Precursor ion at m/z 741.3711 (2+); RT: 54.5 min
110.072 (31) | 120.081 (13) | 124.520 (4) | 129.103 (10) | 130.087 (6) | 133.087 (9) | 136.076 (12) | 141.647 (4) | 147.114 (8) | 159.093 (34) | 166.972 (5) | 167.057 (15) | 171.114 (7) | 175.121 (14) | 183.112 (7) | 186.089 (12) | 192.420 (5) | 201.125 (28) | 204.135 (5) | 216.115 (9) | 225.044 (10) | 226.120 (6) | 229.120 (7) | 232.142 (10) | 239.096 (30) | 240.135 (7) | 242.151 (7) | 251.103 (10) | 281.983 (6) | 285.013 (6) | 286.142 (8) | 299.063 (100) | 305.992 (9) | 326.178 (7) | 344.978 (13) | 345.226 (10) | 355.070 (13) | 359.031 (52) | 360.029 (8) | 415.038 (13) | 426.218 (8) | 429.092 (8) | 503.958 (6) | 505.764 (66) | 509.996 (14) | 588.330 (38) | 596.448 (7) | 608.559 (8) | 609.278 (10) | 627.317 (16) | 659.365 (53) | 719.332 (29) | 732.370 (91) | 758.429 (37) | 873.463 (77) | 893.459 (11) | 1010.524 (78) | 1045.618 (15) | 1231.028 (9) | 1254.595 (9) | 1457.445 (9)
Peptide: EVGWHDVAGWLGR
How sure: almost certain, 99%
Not ruled out: none
Chemical formula: C68H96N20O18 | Theoretical neutral mass: 1480.7211 Da | Mass error: +4.4 ppm | Observed mass: 1480.728 Da
Ions assigned: {"110.072": "immonium H", "159.093": "immonium W", "171.114": "VA internal", "175.121": "y1", "201.125": "a2", "229.120": "b2", "232.142": "y2", "286.142": "b3", "345.226": "y3", "505.764": "y9^2", "588.330": "y5", "609.278": "b5", "627.317": "y11^2", "659.365": "y6", "732.370": "parent-18^2", "758.429": "y7", "873.463": "y8", "1010.524": "y9"}

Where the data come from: Source organism: Homo sapiens. The peptide ions were fragmented by HCD.